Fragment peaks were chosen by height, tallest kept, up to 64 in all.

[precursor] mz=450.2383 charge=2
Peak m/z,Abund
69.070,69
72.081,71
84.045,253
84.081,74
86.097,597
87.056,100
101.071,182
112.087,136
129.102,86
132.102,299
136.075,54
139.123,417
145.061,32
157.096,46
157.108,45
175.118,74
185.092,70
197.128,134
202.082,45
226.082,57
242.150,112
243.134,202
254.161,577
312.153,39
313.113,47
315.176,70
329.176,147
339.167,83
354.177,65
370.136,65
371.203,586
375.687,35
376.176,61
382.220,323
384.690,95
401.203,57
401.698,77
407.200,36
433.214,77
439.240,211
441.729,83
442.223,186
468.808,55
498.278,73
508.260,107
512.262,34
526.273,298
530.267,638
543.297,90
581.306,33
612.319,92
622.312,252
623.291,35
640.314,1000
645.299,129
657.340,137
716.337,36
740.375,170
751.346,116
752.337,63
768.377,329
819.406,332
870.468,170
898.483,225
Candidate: RPQGSNQL
Reliability: 0.99
Mods: none
Formula: C36H62N14O13
Calculated mass: 898.4621 Da
Intensity explained: 56%
Bonds covered: 6 of 7
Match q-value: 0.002
From protein: ELL-associated factor 1 (EAF1, Q96JC9)
Location: 242-249
Organism: Homo sapiens
Precursor neutral mass: 898.462 Da
Identified fragments:
y1	132.102
b2	254.161
b3	382.220
b4	439.240
b5	526.273
b6	640.314
b7	768.377
b7 2+	384.690
y2-H2O	242.150
y2-NH3	243.134
b5-H2O	508.260
b6-H2O	622.312
b6-NH3	623.291
b6-NH3 2+	312.153
b7-NH3	751.346
b7-H2O 2+	375.687
b7-NH3 2+	376.176
a5	498.278
a6	612.319
a7	740.375
prec-NH3 2+	441.729
GS internal	145.061
SN internal	202.082
imm Q-NH3	84.045
imm L/I	86.097
imm N	87.056
imm Q	101.071
imm R-NH3	112.087

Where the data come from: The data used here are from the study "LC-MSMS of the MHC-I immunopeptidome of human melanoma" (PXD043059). The analysed material came from Homo sapiens. Recorded for this sample: extract: MHC class I immunoprecipitated peptides. Digestion: none; peptides measured without protease treatment. MS instrument: orbitrap.